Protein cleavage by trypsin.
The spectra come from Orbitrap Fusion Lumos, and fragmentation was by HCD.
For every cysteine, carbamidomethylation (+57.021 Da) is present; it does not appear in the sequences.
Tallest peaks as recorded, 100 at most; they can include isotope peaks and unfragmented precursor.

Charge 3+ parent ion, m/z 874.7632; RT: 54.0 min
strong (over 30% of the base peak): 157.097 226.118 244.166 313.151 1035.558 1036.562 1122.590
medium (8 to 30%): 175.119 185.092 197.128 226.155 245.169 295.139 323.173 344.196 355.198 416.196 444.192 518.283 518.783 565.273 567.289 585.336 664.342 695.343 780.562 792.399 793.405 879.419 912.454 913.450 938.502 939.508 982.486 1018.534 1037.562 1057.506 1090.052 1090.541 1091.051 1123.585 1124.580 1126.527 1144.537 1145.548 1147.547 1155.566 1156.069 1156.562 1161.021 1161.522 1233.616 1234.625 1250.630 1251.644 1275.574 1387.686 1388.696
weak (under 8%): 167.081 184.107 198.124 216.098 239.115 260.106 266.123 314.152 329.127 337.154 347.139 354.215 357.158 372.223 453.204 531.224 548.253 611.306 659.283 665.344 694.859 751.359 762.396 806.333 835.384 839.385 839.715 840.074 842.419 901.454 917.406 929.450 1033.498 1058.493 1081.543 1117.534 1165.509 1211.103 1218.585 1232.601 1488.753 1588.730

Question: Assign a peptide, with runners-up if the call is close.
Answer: SPQMSQFQSLTHQSPPQQNVQPK 99%

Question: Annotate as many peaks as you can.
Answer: y9 = 1035.558, y2 = 244.166, internal-PQ = 226.118, y9 isotope = 1036.562, y10 = 1122.590, a2 = 157.097, b3 = 313.151, y8 = 938.502, internal-PPQQNV = 664.342, y3-NH3 = 355.198, y9 2+ = 518.283, y10 isotope = 1123.585, b2 = 185.092, y9 2nd isotope = 1037.562, internal-PPQQN = 565.273, y2-H2O = 226.155, b4 = 444.192, internal-PQQNV = 567.289, y20 2+ isotope = 1156.069, b3-H2O = 295.139, y5 = 585.336, y9 2+ isotope = 518.783, y20 2+ = 1155.566, y9-NH3 = 1018.534, internal-PQQNVQ = 695.343, y19 2+ = 1090.052, y8 isotope = 939.508, y10 2nd isotope = 1124.580, y2 isotope = 245.169, y20 2+ 2nd isotope = 1156.562, y11-NH3 isotope = 1234.625, a4 = 416.196, internal-PPQ = 323.173, y11-NH3 = 1233.616, internal-PQM = 357.158, internal-SQ = 216.098, y3 = 372.223, internal-HQ = 266.123, b5 = 531.224, internal-QMS-H2O = 329.127, y13 = 1488.753, y3-H2O = 354.215, b2-H2O = 167.081, b6 = 659.283, internal-TH = 239.115, internal-QMS = 347.139, internal-QM = 260.106, internal-PPQQNV isotope = 665.344, y19-NH3 2+ = 1081.543, internal-PQ-CO = 198.124, b3 isotope = 314.152

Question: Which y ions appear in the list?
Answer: y2, y3, y5, y8, y9, y10, y13, y19 and y20.

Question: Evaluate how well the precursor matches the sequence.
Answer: Error in ppm: +0.8 (calculated m/z 874.7625).